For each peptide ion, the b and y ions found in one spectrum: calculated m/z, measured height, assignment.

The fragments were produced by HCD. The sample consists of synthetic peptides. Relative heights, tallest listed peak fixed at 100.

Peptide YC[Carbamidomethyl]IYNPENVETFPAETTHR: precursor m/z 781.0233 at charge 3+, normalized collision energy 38
175.119 23 <y1>
207.116 7 <y3^2>
312.178 5 <y2>
324.101 55 <b2>
406.206 17 <y7^2>
413.226 7 <y3>
437.185 20 <b3>
514.273 22 <y4>
600.249 4 <b4>
643.316 15 <y5>
644.320 4 <y11^2>
714.353 18 <y6>
811.406 100 <y7>
814.389 1 <y14^2>
958.474 22 <y8>
1054.430 2 <b8>
1059.522 26 <y9>
1153.498 2 <b9>
1188.564 25 <y10>
1287.633 6 <y11>
1401.676 4 <y12>

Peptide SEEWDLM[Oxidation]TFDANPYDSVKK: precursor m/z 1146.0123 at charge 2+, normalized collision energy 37
147.113 9 <y1>
217.082 100 <b2>
275.208 33 <y2>
346.124 61 <b3>
374.276 9 <y3>
461.308 43 <y4>
532.204 12 <b4>
576.335 25 <y5>
647.231 14 <b5>
739.398 8 <y6>
760.315 11 <b6>
836.451 79 <y7>
950.494 16 <y8>
1021.531 25 <y9>
1136.558 16 <y10>
1283.627 14 <y11>
1384.674 16 <y12>

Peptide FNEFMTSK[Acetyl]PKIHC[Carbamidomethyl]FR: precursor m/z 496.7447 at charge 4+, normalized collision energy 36
175.119 13 <y1>
262.119 24 <b2>
310.142 7 <y4^2>
322.187 7 <y2>
366.684 2 <y5^2>
376.543 2 <y8^3>
391.161 16 <b3>
430.732 8 <y6^2>
439.236 3 <y10^3>
479.258 71 <y7^2>
482.218 21 <y3>
538.230 2 <b4>
564.311 25 <y8^2>
607.827 27 <y9^2>
619.277 53 <y4>
658.351 58 <y10^2>
723.871 27 <y11^2>
732.361 38 <y5>
797.405 8 <y12^2>
860.456 13 <y6>
957.509 100 <y7>
1127.614 2 <y8>
1214.646 5 <y9>

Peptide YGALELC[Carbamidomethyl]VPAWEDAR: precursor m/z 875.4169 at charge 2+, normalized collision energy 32
175.119 4 <y1>
221.092 23 <b2>
246.156 31 <y2>
292.129 38 <b3>
361.183 5 <y3>
405.213 6 <b4>
490.226 5 <y4>
534.256 9 <b5>
647.340 3 <b6>
676.305 4 <y5>
747.342 4 <y6>
807.371 2 <b7>
844.395 100 <y7>
943.463 24 <y8>
1103.494 57 <y9>
1216.578 44 <y10>
1345.620 29 <y11>
1458.705 4 <y12>

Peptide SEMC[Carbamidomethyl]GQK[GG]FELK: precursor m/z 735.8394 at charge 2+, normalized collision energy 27
147.113 32 <y1>
217.082 100 <b2>
260.197 32 <y2>
348.122 13 <b3>
508.153 9 <b4>
536.308 26 <y4>
562.282 44 <y8^2>
627.802 88 <y9^2>
778.446 35 <y5>
906.504 18 <y6>
963.526 95 <y7>
1123.556 81 <y8>
1211.482 13 <b9>
1254.597 39 <y9>

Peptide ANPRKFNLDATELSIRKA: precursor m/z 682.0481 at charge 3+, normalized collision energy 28
186.087 33 <b2>
218.150 8 <y2>
287.687 3 <y5^2>
344.229 13 <y6^2>
357.706 3 <b6^2>
374.251 11 <y3>
408.751 10 <y7^2>
414.727 4 <b7^2>
439.241 5 <b4>
459.274 18 <y8^2>
471.269 14 <b8^2>
487.335 19 <y4>
494.793 25 <y9^2>
528.783 89 <b9^2>
552.306 7 <y10^2>
564.301 31 <b10^2>
567.336 5 <b5>
574.367 87 <y5>
608.848 5 <y11^2>
614.825 18 <b11^2>
665.870 9 <y12^2>
679.347 60 <b12^2>
687.451 100 <y6>
714.405 11 <b6>
735.889 20 <b13^2>
739.404 5 <y13^2>
779.405 8 <b14^2>
816.494 60 <y7>
835.947 4 <b15^2>
913.997 9 <b16^2>
917.541 68 <y8>
930.029 35 <y16^2>
941.532 5 <b8>
988.579 43 <y9>
1056.558 15 <b9>
1103.605 28 <y10>
1127.596 11 <b10>

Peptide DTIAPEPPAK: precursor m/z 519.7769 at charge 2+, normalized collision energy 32
147.113 1 <y1>
217.082 25 <b2>
315.203 4 <y3>
319.679 31 <y6^2>
330.166 28 <b3>
355.198 4 <y7^2>
401.203 10 <b4>
412.255 95 <y4>
541.298 4 <y5>
638.351 100 <y6>
709.388 67 <y7>
822.472 16 <y8>

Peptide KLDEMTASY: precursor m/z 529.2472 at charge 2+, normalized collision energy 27
182.081 100 <y1>
242.186 1 <b2>
269.113 87 <y2>
340.150 5 <y3>
357.213 4 <b3>
359.676 2 <b6^2>
395.194 2 <b7^2>
438.710 7 <b8^2>
441.198 4 <y4>
486.256 5 <b4>
572.238 3 <y5>
617.296 13 <b5>
718.344 22 <b6>
789.381 92 <b7>
876.413 86 <b8>

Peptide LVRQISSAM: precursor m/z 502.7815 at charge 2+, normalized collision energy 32
150.058 100 <y1>
213.160 4 <b2>
221.095 36 <y2>
249.163 2 <b4^2>
305.705 3 <b5^2>
308.127 3 <y3>
349.221 3 <b6^2>
369.261 11 <b3>
392.737 3 <b7^2>
395.159 2 <y4>
497.319 19 <b4>
610.404 25 <b5>
697.436 24 <b6>
784.468 47 <b7>
792.403 17 <y7>
855.505 48 <b8>
891.472 3 <y8>

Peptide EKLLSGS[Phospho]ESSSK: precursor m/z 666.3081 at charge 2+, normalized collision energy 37
147.113 61 <y1>
234.145 24 <y2>
258.145 52 <b2>
321.177 29 <y3>
371.229 100 <b3>
408.209 43 <y4>
484.313 16 <b4>
537.251 19 <y5>
601.787 5 <y11^2>
848.303 22 <y8>
961.387 44 <y9>
1074.471 11 <y10>

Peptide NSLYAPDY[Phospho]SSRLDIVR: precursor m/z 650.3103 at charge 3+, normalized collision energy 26
175.119 3 <y1>
202.082 10 <b2>
315.166 21 <b3>
387.271 3 <y3>
478.230 4 <b4>
594.792 5 <y9^2>
652.306 2 <y10^2>
700.832 69 <y11^2>
736.351 70 <y12^2>
817.882 100 <y13^2>
874.424 27 <y14^2>
917.940 2 <y15^2>

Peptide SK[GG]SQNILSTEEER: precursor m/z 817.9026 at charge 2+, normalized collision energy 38
175.119 39 <y1>
304.162 32 <y2>
330.177 25 <b2>
417.209 7 <b3>
433.204 20 <y3>
562.247 8 <y4>
663.294 18 <y5>
750.326 65 <y6>
863.411 80 <y7>
976.495 41 <y8>
1090.537 47 <y9>
1218.596 33 <y10>
1305.628 100 <y11>